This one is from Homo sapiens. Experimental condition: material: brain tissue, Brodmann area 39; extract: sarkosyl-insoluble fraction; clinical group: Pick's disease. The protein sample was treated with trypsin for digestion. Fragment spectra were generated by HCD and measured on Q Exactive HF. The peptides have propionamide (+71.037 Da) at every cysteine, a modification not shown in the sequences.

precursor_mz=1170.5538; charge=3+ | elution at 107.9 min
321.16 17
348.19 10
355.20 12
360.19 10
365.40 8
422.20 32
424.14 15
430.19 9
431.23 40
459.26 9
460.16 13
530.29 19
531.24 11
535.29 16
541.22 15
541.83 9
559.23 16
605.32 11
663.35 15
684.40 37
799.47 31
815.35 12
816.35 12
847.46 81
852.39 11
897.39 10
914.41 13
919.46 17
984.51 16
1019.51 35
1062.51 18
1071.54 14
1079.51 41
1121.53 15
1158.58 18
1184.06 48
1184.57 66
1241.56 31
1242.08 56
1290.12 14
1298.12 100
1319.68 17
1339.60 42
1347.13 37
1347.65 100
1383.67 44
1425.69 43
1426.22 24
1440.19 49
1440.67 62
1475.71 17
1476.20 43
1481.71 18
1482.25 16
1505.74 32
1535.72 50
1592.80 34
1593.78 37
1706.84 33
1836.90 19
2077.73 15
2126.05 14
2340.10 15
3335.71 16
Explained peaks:
684.40: y_6
847.46: y_7
1019.51: y_9
1319.68: y_12
1505.74: y_14
1592.80: y_15
1836.90: y_17
1062.51: y_19++
1184.06: y_22++
1241.56: y_23++
1298.12: y_24++
1347.65: y_25++
1440.19: y_27++
1475.71: y_28++
460.16: b_5
559.23: b_6
815.35: b_9
914.41: b_10
541.22: b_6-H2O
897.39: b_10-NH3
531.24: a_6
816.35: b_9 iso1
First choice: AEGSDVANAVLDGADCIMLSGETAKGDYPLEAVR via the M+1 peak
Probability correct: 0.90
Molecular formula: C147H238N40O55S2
Bonds covered: 15 of 33
Species: Homo sapiens
Neutral mass: 3508.640 Da (M+1 peak)
Residues the ladder does not order: A1-D5, N8-A9, G13-D15, C16-I17, M18-L19, G21-E22, T23-K25, G26-D27, P29-R34